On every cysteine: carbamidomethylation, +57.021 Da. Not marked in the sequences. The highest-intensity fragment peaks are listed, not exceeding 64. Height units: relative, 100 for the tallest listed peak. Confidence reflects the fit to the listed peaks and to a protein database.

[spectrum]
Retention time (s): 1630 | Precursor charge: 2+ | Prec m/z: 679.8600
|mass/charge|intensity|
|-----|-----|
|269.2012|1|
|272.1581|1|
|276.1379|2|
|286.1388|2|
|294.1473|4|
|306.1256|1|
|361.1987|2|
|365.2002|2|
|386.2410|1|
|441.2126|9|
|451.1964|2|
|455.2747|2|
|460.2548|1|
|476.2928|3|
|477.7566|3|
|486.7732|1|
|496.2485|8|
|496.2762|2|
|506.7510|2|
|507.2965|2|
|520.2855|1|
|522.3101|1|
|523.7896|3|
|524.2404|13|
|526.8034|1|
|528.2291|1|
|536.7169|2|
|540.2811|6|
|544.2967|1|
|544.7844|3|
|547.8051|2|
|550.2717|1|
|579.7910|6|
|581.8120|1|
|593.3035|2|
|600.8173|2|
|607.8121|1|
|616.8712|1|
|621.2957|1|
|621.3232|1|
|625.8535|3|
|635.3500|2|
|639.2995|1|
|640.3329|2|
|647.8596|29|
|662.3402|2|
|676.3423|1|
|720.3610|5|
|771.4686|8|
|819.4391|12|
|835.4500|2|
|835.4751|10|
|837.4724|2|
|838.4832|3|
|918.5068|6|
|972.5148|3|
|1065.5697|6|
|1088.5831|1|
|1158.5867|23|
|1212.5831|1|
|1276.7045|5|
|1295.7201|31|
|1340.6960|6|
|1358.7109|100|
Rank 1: TVADHPVVVFM(ox)K - confident
Modifications: oxidation on M11
Molecular formula: C62H99N15O17S
Calculated monoisotopic mass: 1357.7064 Da
Precursor error: -0.7 ppm
Cleavages seen: 10 of 11
Protein: Glutaredoxin (CCNA_02591, A0A0H3CA63)
Measured neutral mass: 1357.705 Da
Residues whose order the peaks leave open: T1-V2
Peak identities:
precursor	1358.71
precursor-CH4SO^2+	647.86
y10	1158.59
b5	524.24
b8	819.44
y7	835.48
y3	441.21
y7-CH4SO	771.47
a5	496.25
b9	918.51
y10^2+	579.79
y4	540.28
b10	1065.57
b7	720.36
y2	294.15
y8	972.51
y2-H2O	276.14
a6	593.30
internal VAD	286.14
y6-NH3^2+	361.20
y8^2+	486.77
b6	621.30
b11	1212.58
b3	272.16

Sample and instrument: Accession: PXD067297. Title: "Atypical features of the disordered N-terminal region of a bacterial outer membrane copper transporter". Species: Caulobacter vibrioides NA1000. Sample conditions: strain: NA1000; medium: PYE. Peptides were produced with trypsin as the protease. MS used: timsTOF Pro.